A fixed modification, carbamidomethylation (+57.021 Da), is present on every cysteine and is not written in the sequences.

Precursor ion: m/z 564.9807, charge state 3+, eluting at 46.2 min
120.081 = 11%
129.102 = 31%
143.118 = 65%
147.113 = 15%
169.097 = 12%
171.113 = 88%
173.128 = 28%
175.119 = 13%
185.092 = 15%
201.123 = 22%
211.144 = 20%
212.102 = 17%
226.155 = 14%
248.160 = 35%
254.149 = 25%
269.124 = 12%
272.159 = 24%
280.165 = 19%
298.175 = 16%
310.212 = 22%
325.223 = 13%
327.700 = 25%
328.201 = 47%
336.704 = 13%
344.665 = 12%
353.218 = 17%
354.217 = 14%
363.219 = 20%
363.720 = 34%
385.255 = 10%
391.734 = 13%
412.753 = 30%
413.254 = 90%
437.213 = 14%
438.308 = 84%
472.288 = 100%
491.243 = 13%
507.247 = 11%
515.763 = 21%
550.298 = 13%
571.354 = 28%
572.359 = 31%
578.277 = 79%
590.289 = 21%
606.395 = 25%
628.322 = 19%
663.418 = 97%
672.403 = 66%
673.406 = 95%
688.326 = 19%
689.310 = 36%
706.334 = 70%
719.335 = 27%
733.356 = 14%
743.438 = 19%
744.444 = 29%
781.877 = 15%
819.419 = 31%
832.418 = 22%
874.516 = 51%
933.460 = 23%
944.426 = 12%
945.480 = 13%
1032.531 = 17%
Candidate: KPLVPAGPNIQSNETK (very high, 99%)
Mods: none; Calculated monoisotopic mass: 1691.9206 Da; Error: -0.2 ppm; Matched intensity: 40%; Bonds covered: 11 of 15; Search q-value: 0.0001
What each peak is: 663.418 b7, 438.308 b4, 578.277 y5, 706.334 y6, 874.516 b9, 689.310 y6-NH3, 248.160 y2, 129.102 y1-H2O, 819.419 y7, 606.395 b6, 933.460 y8, 310.212 int(PLV), 515.763 y9++, 211.144 b4-NH3++, 688.326 y6-H2O, 628.322 y12++, 743.438 b8-NH3, 147.113 y1, 226.155 b2, 437.213 int(PAGPN), 491.243 y4, 550.298 int(PAGPNI), 269.124 int(GPN), 344.665 y6-H2O++, 507.247 y9-NH3++

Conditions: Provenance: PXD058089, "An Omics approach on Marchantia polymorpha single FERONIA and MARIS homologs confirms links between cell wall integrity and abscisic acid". Species sampled: Marchantia polymorpha. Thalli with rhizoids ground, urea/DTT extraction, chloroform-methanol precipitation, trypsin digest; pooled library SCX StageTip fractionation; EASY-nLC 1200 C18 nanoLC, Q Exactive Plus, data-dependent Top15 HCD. Protein cleavage by trypsin. Data were collected with HCD fragmentation on Q Exactive Plus.